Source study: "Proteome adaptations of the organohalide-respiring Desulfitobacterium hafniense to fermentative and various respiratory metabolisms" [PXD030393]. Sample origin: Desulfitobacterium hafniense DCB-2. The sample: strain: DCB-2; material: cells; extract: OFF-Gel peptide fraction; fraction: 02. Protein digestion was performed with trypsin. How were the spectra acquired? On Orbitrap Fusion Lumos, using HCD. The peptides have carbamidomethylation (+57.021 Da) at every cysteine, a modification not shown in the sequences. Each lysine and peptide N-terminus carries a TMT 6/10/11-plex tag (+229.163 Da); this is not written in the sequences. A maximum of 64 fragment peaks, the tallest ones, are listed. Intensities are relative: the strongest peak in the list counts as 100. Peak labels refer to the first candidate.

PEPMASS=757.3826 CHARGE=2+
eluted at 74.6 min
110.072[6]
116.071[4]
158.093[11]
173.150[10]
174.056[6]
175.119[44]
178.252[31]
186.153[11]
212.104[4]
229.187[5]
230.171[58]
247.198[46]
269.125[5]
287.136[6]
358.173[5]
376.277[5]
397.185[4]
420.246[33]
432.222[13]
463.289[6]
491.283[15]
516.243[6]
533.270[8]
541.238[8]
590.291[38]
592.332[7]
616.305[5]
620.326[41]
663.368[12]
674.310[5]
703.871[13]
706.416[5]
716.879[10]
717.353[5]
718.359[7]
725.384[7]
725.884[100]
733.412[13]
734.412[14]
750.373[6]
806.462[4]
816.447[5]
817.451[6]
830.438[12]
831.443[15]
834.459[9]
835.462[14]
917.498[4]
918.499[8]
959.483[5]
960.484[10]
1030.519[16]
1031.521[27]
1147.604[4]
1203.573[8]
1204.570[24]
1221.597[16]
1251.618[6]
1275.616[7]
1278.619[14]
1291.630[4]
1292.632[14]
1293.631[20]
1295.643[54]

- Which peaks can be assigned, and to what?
    175.119 y1 +R
  432.222 y3 +QE
  533.270 y4 +T
  420.246 b1 +W[Trp->Kynurenin]
  491.283 b2 +A
  620.326 b3 +E
  733.412 b4 +L
  834.459 b5 +T
  158.093 y1-NH3
  287.136 y2-NH3
  516.243 y4-NH3
  616.305 y5-CH4SO
  717.353 y6-CH4SO
  830.438 y7-CH4SO
  959.483 y8-CH4SO
  1030.519 y9-CH4SO
  816.447 b5-H2O
  917.498 b6-CH4SO
  463.289 a2
  592.332 a3
  806.462 a5
  725.384 precursor-CH4SO(2+)
  230.171 intact tag

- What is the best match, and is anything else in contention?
  W[Trp->Kynurenin]AELTM[Oxidation]TQER, 0.90

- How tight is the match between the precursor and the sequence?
  From the calculated m/z, 757.3795, an error of +4.0 ppm follows.

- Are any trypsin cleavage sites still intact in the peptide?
  No, none.

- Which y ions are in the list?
  y1, y3 and y4.